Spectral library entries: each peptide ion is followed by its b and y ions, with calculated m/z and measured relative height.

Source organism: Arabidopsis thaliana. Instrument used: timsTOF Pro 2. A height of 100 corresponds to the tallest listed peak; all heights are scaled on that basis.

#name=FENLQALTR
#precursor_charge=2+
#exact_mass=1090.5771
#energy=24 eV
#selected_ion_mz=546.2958
mass,norm. int.,annotation
277.1183,79,b2
389.2507,79,y3
460.2878,49,y4
504.2453,87,b4
588.3464,100,y5
632.3038,96,b5
701.4305,72,y6
815.4734,53,y7
816.4250,63,b7
944.5160,61,y8
//

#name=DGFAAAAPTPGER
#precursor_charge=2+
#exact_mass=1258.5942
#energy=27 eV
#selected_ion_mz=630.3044
mass,norm. int.,annotation
320.1241,89,b3
391.1612,98,b4
458.2358,100,y4
462.1983,77,b5
533.2354,73,b6
656.3362,50,y6
727.3734,64,y7
798.4105,42,y8
869.4476,69,y9
//

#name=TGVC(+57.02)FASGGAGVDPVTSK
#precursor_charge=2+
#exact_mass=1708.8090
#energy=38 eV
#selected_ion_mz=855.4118
mass,norm. int.,annotation
434.2609,63,y4
531.3137,100,y5
565.2439,44,b5
636.2810,78,b6
646.3406,63,y6
723.3130,62,b7
802.4305,71,y8
873.4677,75,y9
908.3931,54,b10
987.5106,52,y11
1064.4829,59,b12
1074.5426,29,y12
1145.5797,42,y13
1179.5099,27,b13
//

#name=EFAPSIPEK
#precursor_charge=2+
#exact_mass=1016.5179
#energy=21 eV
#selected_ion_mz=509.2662
mass,norm. int.,annotation
276.1554,62,y2
348.1554,21,b3
373.2082,100,y3
486.2922,52,y4
573.3243,39,y5
645.3243,61,b6
670.3770,68,y6
741.4141,75,y7
//

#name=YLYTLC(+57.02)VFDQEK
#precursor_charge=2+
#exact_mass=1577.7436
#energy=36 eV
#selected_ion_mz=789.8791
mass,norm. int.,annotation
277.1547,100,b2
404.2140,56,y3
440.2180,55,b3
519.2409,49,y4
666.3093,6,y5
765.3777,41,y6
925.4084,69,y7
1038.4924,44,y8
1139.5402,56,y9
1302.6035,52,y10
1303.6028,58,b10
1415.6875,48,y11
//

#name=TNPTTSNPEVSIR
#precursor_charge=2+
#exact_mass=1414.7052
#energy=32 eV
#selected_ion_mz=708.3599
mass,norm. int.,annotation
216.0979,40,b2
414.1983,36,b4
515.2460,60,b5
602.2780,4,b6
700.3988,100,y6
814.4418,23,y7
901.4738,68,y8
1002.5214,59,y9
1103.5691,32,y10
1200.6219,27,y11
//

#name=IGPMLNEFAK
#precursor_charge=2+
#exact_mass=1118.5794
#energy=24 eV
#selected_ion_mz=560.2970
mass,norm. int.,annotation
494.2609,89,y4
512.2901,100,b5
608.3038,76,y5
721.3879,69,y6
852.4284,43,y7
949.4811,47,y8
1006.5026,69,y9
//

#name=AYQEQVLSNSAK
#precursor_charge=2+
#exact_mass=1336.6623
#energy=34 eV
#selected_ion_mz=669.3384
mass,norm. int.,annotation
363.1663,100,b3
419.2249,60,y4
619.3409,35,y6
718.4094,86,y7
846.4680,41,y8
975.5106,51,y9
1103.5691,43,y10
//

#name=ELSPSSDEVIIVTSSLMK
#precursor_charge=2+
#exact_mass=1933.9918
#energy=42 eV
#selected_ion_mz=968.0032
mass,norm. int.,annotation
243.1339,60,b2
278.1533,24,y2
391.2374,77,y3
427.2187,49,b4
478.2694,60,y4
514.2507,88,b5
565.3014,56,y5
666.3491,71,y6
765.4175,100,y7
845.3523,34,b8
878.5016,79,y8
944.4207,58,b9
991.5856,49,y9
1090.6541,34,y10
1692.8724,27,y16
//

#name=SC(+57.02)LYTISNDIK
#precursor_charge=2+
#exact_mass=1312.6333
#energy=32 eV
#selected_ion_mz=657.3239
mass,norm. int.,annotation
248.0699,88,b2
361.1540,59,b3
489.2667,74,y4
576.2988,8,y5
689.3828,100,y6
790.4305,75,y7
825.3811,51,b7
953.4938,91,y8
1066.5779,63,y9
//

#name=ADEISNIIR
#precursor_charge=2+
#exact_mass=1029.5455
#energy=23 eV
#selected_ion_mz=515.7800
mass,norm. int.,annotation
288.2030,53,y2
316.1139,47,b3
401.2871,65,y3
429.1980,11,b4
515.3300,48,y4
602.3621,100,y5
715.4461,39,y6
844.4887,40,y7
959.5156,68,y8
//

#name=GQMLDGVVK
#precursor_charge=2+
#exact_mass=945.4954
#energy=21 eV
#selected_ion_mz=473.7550
mass,norm. int.,annotation
430.2119,98,b4
517.2980,35,y5
630.3821,100,y6
761.4226,47,y7
800.3971,84,b8
//